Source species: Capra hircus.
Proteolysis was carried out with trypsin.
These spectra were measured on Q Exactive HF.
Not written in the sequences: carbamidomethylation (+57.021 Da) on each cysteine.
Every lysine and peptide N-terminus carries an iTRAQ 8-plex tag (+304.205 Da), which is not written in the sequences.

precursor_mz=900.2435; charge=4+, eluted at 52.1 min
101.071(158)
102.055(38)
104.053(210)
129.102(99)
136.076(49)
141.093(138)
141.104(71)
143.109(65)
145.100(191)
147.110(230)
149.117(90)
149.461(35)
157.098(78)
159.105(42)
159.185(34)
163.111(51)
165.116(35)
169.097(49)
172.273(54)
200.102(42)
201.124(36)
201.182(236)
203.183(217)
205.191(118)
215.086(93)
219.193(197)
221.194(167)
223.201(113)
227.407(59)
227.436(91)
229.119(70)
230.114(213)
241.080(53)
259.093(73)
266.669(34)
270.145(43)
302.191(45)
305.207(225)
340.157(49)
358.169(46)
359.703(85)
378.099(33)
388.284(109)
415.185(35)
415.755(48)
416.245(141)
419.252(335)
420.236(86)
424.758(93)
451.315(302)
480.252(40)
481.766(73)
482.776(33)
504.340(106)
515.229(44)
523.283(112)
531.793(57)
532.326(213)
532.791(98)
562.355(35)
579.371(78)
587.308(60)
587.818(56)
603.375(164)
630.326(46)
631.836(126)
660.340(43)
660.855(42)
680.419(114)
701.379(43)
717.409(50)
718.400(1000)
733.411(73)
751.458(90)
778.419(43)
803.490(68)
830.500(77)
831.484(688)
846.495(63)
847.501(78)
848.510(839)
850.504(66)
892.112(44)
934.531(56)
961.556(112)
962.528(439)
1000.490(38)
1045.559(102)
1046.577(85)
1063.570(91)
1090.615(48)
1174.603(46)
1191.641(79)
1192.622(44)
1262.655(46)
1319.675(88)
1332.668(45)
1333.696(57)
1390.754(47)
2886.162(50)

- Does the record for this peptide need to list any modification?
  No.

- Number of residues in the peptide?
  The peptide has 25 residues.

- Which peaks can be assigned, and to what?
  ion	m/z
imm. Q	101.071
imm. E	102.055
imm. M	104.053
internal GV-CO	129.102
internal GV	157.098
internal PA	169.097
internal QA	200.102
internal DL-CO	201.124
internal DL	229.119
internal TQ	230.114
internal EE-H2O	241.080
internal EE	259.093
internal PAT	270.145
internal TQAG	358.169
y5-H2O++	415.755
y5-NH3++	416.245
b1	419.252
y5++	424.758
y1	451.315
a2	504.340
y2	579.371
b3	603.375
y3	680.419
b4-NH3	701.379
b4	718.400
internal GENK	733.411
y4	751.458
a5	803.490
y5-H2O	830.500
b5	831.484
y10++	847.501
y5	848.510
a6	934.531
y12++	961.556
b6	962.528
b7-H2O	1045.559
b7	1063.570
b8-NH3	1174.603
b8	1191.641
b9	1262.655
b10	1319.675

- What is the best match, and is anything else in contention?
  {"NIADLMTQAGVEELDGENKIPATQK": "very high, 99%"}

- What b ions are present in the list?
  b1, b3, b4, b5, b6, b7, b8, b9 and b10.